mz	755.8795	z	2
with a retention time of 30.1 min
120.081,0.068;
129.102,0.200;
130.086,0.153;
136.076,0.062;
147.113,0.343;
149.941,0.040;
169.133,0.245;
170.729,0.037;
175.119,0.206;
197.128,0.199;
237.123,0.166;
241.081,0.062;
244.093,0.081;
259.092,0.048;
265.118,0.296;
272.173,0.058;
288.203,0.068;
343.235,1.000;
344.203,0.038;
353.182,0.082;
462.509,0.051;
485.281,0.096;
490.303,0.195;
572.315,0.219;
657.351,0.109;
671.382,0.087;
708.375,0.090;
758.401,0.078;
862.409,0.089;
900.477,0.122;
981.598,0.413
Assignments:
ion	m/z
y1	175.119
y2	272.173
y5	572.315
y6	671.382
y8	900.477
b3	353.182
a2	197.128
Possible sequences: {"[Gln->pyro-Glu]-QLQEETQVTQAPR": "99%"}
Modifications: cyclisation to pyroglutamate on the N-terminus; Protein: Titin (LOC551259, A0A7M7ML53); Observed mass: 1509.744 Da

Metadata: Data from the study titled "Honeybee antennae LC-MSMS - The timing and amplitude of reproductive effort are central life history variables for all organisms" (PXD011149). Sample: Apis mellifera. Cleaved with trypsin. What were the spectra measured on? Q Exactive.